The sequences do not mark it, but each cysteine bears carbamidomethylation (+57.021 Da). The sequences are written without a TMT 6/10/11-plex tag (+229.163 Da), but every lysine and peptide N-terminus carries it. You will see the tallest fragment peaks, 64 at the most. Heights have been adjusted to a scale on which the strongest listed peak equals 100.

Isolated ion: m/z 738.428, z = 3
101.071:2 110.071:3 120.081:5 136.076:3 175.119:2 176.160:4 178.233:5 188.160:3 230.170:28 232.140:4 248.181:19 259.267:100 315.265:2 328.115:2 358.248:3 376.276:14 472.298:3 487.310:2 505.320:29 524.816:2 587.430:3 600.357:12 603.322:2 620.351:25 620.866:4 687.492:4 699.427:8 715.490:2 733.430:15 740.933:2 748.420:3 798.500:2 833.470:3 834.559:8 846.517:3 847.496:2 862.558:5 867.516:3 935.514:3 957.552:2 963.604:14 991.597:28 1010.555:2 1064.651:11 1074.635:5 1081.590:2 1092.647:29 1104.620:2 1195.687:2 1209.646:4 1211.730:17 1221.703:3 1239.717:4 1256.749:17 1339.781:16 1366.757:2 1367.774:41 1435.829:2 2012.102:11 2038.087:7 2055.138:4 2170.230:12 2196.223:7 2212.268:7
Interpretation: KQFETFQILN(+0.98)EK
Est. probability: 99%
Also possible: none found
Monoisotopic mass: 2212.2712 Da
Share of listed intensity explained: 52%
Bond coverage: 11 of 11
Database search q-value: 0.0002
From protein: Pyruvate dehydrogenase E1 component subunit alpha (pdhA, P21881)
Species: Bacillus subtilis
Order not shown by the fragments: none
Assigned peaks:
101.071 2 imm(Q)
110.071 3 ?
120.081 5 imm(F)
136.076 3 ?
175.119 2 ?
176.160 4 ?
178.233 5 ?
188.160 3 ?
230.170 28 cleaved tag
232.140 4 ?
248.181 19 ?
259.267 100 ?
315.265 2 ?
328.115 2 ?
358.248 3 b2++
376.276 14 y1+
472.298 3 ?
487.310 2 y2-H2O+
505.320 29 y2+
524.816 2 ?
587.430 3 b1+
600.357 12 ?
603.322 2 y3-NH3+
620.351 25 y3+
620.866 4 ?
687.492 4 a2+
699.427 8 ?
715.490 2 b2+
733.430 15 y4+
740.933 2 b8++
748.420 3 ?
798.500 2 ?
833.470 3 ?
834.559 8 a3+
846.517 3 y5+
847.496 2 ?
862.558 5 b3+
867.516 3 ?
935.514 3 ?
957.552 2 y6-NH3+
963.604 14 a4+
991.597 28 b4+
1010.555 2 ?
1064.651 11 a5+
1074.635 5 b5-H2O+
1081.590 2 ?
1092.647 29 b5+
1104.620 2 y7-NH3+
1195.687 2 ?
1209.646 4 ?
1211.730 17 ?
1221.703 3 b6-H2O+
1239.717 4 b6+
1256.749 17 ?
1339.781 16 a7+
1366.757 2 ?
1367.774 41 b7+
1435.829 2 ?
2012.102 11 ?
2038.087 7 ?
2055.138 4 ?
2170.230 12 ?
2196.223 7 ?
2212.268 7 ?

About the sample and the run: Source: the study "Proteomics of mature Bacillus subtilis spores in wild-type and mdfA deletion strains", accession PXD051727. Sample species: Bacillus subtilis PY79. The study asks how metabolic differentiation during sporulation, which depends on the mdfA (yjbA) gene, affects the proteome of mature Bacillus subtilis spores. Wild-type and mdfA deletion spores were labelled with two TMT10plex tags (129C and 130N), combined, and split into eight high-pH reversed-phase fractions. Experimental condition: strain: PY79; material: mature spores; extract: high pH reversed-phase peptide fraction; fraction: 5. Proteins were subjected to digestion with trypsin. MS/MS acquired on Orbitrap Fusion.